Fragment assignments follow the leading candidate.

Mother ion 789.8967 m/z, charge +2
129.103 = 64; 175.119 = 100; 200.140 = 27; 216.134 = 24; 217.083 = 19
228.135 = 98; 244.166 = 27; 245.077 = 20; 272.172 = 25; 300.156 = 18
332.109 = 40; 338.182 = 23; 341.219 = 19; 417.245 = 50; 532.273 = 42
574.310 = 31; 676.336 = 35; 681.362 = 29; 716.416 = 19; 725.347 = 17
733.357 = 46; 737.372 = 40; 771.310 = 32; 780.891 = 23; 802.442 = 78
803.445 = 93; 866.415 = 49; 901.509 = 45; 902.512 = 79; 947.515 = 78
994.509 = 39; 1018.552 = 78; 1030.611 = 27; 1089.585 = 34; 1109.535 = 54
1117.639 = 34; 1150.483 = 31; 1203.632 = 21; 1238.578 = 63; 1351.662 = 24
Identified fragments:
| m/z | ion |
|---|---|
| 175.119 | y1 |
| 338.182 | y2 |
| 574.310 | y4 |
| 737.372 | y5 |
| 866.415 | y6 |
| 994.509 | y7 |
| 1109.535 | y8 |
| 1238.578 | y9 |
| 1351.662 | y10 |
| 676.336 | y10++ |
| 733.357 | y11++ |
| 228.135 | b2 |
| 341.219 | b3 |
| 200.140 | a2 |
| 780.891 | p-H2O++ |
Possible peptides: {"INLEDKEYHVYR": "strong"}
Formula: C71H107N19O22; Backbone bonds with an ion: 10 of 11; Residues whose order the peaks leave open: H9-V10

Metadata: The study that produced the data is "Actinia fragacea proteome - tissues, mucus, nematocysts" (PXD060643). The material is from Actinia fragacea. The protease here was trypsin. The instrument was Q Exactive HF, and the fragmentation method was HCD.